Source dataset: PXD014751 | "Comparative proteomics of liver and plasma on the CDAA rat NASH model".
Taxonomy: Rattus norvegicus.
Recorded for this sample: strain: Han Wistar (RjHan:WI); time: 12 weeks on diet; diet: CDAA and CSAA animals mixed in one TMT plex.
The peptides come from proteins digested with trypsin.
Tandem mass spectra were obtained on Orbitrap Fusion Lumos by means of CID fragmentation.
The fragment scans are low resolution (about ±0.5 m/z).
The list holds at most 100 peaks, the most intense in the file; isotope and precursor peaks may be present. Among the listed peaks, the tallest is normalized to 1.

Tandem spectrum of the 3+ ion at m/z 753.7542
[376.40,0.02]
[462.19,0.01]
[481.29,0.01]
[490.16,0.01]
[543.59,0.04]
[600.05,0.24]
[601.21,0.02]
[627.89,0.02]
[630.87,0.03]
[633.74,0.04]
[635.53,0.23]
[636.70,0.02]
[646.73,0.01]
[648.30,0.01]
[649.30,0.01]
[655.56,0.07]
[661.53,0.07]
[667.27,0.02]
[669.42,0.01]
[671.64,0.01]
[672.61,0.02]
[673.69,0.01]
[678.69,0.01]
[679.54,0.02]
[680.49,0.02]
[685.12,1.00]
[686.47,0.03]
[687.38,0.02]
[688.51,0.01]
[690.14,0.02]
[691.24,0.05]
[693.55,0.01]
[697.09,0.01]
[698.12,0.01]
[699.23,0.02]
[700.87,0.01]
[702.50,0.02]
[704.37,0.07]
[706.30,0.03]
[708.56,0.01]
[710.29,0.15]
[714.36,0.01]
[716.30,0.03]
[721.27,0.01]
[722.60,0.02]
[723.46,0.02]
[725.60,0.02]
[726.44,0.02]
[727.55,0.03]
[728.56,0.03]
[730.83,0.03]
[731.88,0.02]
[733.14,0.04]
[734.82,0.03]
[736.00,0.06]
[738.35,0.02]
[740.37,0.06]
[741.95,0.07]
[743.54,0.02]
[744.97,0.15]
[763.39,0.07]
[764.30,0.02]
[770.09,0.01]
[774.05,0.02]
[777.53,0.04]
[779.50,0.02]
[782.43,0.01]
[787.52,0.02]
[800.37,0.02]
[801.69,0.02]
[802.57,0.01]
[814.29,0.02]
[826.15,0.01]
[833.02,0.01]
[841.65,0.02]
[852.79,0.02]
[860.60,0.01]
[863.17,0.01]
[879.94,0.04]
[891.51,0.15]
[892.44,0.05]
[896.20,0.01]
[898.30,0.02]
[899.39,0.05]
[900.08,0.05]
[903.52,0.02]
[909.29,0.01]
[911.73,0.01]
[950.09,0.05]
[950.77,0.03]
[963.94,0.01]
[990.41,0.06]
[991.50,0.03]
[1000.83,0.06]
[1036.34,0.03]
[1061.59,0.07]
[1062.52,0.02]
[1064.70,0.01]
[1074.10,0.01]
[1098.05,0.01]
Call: (tmt)-GSRIEIEAIAVQGPFTTAGL (prob. 99%)
Mods: a TMT 6/10/11-plex tag on the N-terminus | Calculated mass: 2258.2473 Da | Protein match: 2-iminobutanoate/2-iminopropanoate deaminase (Rida, P52759) | Organism: Rattus norvegicus
Assigned peaks: 600.05 is b9^2 | 635.53 is b10^2 | 685.12 is b11^2 | 706.30 is y7 | 763.39 is y8 | 764.30 is y8 iso1 | 777.53 is b13^2 | 891.51 is y9 | 892.44 is y9 iso1 | 950.09 is b16^2 | 990.41 is y10 | 991.50 is y10 iso1 | 1061.59 is y11 | 1062.52 is y11 iso1